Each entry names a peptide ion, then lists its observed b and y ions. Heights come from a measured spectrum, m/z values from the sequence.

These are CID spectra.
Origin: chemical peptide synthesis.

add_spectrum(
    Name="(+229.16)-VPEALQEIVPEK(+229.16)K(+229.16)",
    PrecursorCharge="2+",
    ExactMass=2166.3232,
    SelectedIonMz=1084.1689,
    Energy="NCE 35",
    mz=[329.239, 376.276, 555.334, 626.371, 650.916, 714.945, 733.534, 739.455, 771.487, 807.006, 862.576, 867.514, 896.535, 920.053, 959.629, 996.556, 1058.697, 1109.640, 1171.781, 1208.709, 1300.824, 1428.883, 1434.804, 1541.967, 1613.004, 1792.062, 1839.099],
    intensity=[10, 4, 8, 8, 1, 2, 15, 9, 2, 4, 3, 9, 5, 81, 100, 23, 24, 23, 14, 50, 12, 10, 7, 6, 8, 3, 31],
    assignment=["b1", "y1", "b3", "b4", "y7 2+", "y8 2+", "y2", "b5", "y9 2+", "y10 2+", "y3", "b6", "b12 2+", "y12 2+", "y4", "b7", "y5", "b8", "y6", "b9", "y7", "y8", "b11", "y9", "y10", "b12", "y12"]
)

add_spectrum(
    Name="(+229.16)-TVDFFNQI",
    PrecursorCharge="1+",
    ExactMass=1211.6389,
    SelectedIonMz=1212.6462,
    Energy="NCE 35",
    mz=[430.286, 545.313, 692.382, 839.450, 953.493, 1081.552],
    intensity=[10, 79, 37, 53, 47, 100],
    assignment=["b2", "b3", "b4", "b5", "b6", "b7"]
)

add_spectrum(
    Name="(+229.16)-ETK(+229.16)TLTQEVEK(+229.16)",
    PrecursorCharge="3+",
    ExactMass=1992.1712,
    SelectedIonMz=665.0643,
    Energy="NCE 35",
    mz=[359.213, 376.276, 409.263, 460.260, 505.318, 516.329, 566.853, 604.387, 630.882, 695.403, 733.429, 744.937, 767.466, 809.459, 817.518, 861.488, 918.566, 962.536, 1031.650, 1075.620, 1132.698, 1176.667],
    intensity=[5, 13, 5, 16, 19, 29, 12, 21, 12, 32, 14, 15, 4, 14, 10, 8, 100, 15, 3, 3, 2, 2],
    assignment=["b1", "y1", "b3 2+", "b2", "y2", "b5 2+", "b6 2+", "y3", "b7 2+", "b8 2+", "y4", "b9 2+", "y9 2+", "b10 2+", "b3", "y5", "b4", "y6", "b5", "y7", "b6", "y8"]
)

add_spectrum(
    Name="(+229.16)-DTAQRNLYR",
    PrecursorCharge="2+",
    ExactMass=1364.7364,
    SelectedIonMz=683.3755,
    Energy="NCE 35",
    mz=[338.182, 345.197, 446.245, 451.266, 458.246, 460.757, 511.281, 517.282, 565.309, 596.320, 645.341, 721.410, 801.442, 849.469, 915.485, 920.506, 1021.554, 1191.632],
    intensity=[2, 10, 1, 3, 1, 2, 100, 2, 8, 13, 5, 1, 3, 1, 2, 1, 11, 15],
    assignment=["y2", "b1", "b2", "y3", "b6 2+", "y7 2+", "y8 2+", "b3", "y4", "b8 2+", "b4", "y5", "b5", "y6", "b6", "y7", "y8", "b8"]
)